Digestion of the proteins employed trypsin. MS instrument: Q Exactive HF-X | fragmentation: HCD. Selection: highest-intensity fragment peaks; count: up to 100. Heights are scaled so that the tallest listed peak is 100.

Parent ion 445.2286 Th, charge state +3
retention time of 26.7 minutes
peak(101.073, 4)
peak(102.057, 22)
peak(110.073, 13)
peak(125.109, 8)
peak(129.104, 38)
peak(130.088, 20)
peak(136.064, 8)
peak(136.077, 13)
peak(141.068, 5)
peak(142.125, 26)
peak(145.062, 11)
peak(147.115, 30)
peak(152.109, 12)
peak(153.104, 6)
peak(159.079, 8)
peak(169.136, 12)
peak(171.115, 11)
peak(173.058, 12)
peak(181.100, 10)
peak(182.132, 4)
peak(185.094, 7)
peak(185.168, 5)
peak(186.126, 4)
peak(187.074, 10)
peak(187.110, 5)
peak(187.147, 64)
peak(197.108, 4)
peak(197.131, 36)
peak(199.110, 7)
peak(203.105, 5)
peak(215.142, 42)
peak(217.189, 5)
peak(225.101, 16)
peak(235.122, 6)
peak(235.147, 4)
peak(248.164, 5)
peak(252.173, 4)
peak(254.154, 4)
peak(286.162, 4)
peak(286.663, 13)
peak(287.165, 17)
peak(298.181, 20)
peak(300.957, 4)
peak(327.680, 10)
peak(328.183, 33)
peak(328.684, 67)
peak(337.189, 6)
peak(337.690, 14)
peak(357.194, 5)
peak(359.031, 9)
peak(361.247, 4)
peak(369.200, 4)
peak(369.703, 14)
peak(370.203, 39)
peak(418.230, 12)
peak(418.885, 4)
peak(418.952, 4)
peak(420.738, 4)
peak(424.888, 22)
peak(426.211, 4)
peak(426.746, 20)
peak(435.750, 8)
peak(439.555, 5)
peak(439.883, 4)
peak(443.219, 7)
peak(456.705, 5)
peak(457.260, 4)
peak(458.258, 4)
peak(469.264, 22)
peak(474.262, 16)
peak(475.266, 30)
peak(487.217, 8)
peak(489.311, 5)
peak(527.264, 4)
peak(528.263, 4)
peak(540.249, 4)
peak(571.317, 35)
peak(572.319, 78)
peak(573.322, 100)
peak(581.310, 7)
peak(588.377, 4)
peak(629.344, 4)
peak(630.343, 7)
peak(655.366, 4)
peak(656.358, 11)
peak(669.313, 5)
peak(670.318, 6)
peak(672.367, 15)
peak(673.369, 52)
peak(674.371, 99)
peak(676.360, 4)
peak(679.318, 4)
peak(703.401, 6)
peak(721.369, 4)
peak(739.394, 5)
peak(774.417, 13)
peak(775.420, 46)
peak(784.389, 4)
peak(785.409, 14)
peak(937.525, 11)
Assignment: [+43.0058]-ESHPHDVQITK
Certainty: long shot
Measured neutral mass: 1332.664 Da
Marked peaks:
- 147.115: y1
- 248.164: y2
- 361.247: y3
- 489.311: y4
- 588.377: y5
- 703.401: y6
- 420.738: y7²⁺
- 937.525: y8
- 469.264: y8²⁺
- 581.310: y10²⁺
- 173.058: b1
- 487.217: b8²⁺
- 129.104: y1-H2O
- 130.088: y1-NH3
- 145.062: a1
- 439.555: prec-NH3³⁺
- 101.073: immonium Q
- 102.057: immonium E
- 110.073: immonium H